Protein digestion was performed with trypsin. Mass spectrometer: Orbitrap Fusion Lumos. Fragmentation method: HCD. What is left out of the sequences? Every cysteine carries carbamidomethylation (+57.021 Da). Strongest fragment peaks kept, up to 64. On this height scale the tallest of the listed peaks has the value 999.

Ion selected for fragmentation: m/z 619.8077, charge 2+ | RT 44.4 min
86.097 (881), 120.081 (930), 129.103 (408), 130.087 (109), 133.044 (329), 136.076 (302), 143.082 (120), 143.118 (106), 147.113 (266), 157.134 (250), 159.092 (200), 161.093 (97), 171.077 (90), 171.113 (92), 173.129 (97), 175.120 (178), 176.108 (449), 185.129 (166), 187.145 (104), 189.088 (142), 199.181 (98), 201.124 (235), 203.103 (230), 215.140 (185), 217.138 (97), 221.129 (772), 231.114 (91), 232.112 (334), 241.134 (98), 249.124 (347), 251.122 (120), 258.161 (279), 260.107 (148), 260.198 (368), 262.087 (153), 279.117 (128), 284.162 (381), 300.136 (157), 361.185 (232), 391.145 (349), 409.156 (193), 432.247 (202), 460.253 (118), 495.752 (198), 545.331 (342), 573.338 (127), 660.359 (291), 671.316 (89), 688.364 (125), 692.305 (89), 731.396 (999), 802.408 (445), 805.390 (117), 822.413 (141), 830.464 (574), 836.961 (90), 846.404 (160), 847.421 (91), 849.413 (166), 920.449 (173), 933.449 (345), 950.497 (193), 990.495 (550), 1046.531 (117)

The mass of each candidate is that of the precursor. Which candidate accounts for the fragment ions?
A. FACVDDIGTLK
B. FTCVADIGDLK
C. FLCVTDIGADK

Which one? B, FTCVADIGDLK. The matched b and y ions number 2 for A, 11 for B and 2 for C.

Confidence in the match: 99%
Peak annotations:
86.10 → imm L/I
120.08 → imm F
129.10 → y1-H2O
130.09 → y1-NH3
133.04 → imm C(cam)
143.12 → int. VA-CO
147.11 → y1
171.11 → int. VA
221.13 → a2
231.11 → b2-H2O
232.11 → int. CV-CO
249.12 → b2
260.11 → int. CV
260.20 → y2
262.09 → int. TC
391.15 → b3-H2O
409.16 → b3
432.25 → y4
495.75 → y9²⁺
545.33 → y5
660.36 → y6
731.40 → y7
830.46 → y8
990.50 → y9